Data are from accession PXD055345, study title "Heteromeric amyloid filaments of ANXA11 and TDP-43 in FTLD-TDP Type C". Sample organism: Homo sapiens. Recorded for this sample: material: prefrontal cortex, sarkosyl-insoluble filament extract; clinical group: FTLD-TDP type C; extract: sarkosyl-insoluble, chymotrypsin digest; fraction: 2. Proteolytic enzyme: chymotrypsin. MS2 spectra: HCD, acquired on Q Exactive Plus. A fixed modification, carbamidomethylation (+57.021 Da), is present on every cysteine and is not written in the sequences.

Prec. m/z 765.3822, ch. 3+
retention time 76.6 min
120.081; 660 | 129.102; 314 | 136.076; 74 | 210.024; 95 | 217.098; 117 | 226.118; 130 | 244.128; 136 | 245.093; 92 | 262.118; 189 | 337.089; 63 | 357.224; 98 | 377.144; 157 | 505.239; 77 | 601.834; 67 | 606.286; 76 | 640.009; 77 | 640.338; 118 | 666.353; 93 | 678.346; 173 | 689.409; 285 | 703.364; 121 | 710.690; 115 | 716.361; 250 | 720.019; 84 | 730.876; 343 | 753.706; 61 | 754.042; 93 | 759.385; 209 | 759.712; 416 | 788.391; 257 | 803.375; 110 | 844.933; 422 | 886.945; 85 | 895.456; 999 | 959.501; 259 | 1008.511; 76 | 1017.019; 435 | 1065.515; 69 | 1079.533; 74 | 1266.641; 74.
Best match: FNDKTIDEELERDKRVTW, probability 99%
Theoretical neutral mass: 2293.1339 Da
Share of listed intensity explained: 81%
Bonds covered: 10 of 17
Measured neutral mass: 2293.125 Da
Annotated peaks: Imm-F 120.081, int DK 244.128, b2-NH3 245.093, b2 262.118, int RVT 357.224, b3 377.144, b4 505.239, y9 2+ 601.834, b5 606.286, y15 3+ 640.009, y15 3+ isotope 640.338, y10 2+ 666.353, y16 3+ 678.346, y5 689.409, y17 3+ 716.361, y11 2+ 730.876, precursor-H2O 3+ 759.385, precursor-NH3 3+ 759.712, y12 2+ 788.391, b13 2+ 803.375, y13 2+ 844.933, y14-NH3 2+ 886.945, y14 2+ 895.456, y15 2+ 959.501, y16-NH3 2+ 1008.511, y16 2+ 1017.019, y17-NH3 2+ 1065.515